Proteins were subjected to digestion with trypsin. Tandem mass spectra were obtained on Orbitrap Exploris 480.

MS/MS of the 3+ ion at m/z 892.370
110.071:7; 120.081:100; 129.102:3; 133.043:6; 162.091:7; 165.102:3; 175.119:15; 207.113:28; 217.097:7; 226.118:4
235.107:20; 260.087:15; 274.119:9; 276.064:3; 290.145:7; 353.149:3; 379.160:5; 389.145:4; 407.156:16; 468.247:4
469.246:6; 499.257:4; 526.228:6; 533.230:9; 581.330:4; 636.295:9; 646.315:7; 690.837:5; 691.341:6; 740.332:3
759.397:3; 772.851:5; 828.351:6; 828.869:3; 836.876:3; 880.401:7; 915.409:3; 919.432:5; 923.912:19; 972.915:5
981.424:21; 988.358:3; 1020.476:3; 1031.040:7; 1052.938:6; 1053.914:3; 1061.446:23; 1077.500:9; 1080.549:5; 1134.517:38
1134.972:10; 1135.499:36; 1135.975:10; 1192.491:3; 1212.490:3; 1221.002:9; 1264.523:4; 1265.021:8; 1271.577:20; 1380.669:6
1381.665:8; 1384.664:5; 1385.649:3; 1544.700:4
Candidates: {"FSGDFC(cam)DSSQC(cam)LHGGTC(cam)LLNEDR": "99%"}
Formula: C108H163N33O41S3
Calculated mass: 2674.0846 Da
Share of listed intensity explained: 75%
Cleavages seen: 21 of 22
Termini: one end was not made by the enzyme
Order taken from the database: N20-E21
Ion assignments: 110.07 (immonium H) | 120.08 (immonium F) | 133.04 (immonium C(cam)) | 175.12 (y1) | 207.11 (a2) | 217.10 (b2-H2O) | 235.11 (b2) | 260.09 (int SGD) | 274.12 (b3-H2O) | 276.06 (int C(cam)D) | 290.15 (y2) | 379.16 (a4) | 389.15 (b4-H2O) | 407.16 (b4) | 533.23 (y4) | 636.30 (y11++) | 646.32 (y5) | 759.40 (y6) | 772.85 (y13++) | 836.88 (y14++) | 880.40 (y15++) | 919.43 (y7) | 923.91 (y16++) | 972.92 (y17-NH3++) | 981.42 (y17++) | 1020.48 (y8) | 1061.45 (y18++) | 1077.50 (y9) | 1134.52 (y10) | 1134.97 (y19++) | 1192.49 (y20++) | 1212.49 (y21-NH3++) | 1221.00 (y21++) | 1264.52 (y22++) | 1265.02 (y22++ 13C) | 1271.58 (y11) | 1384.66 (y12) | 1544.70 (y13)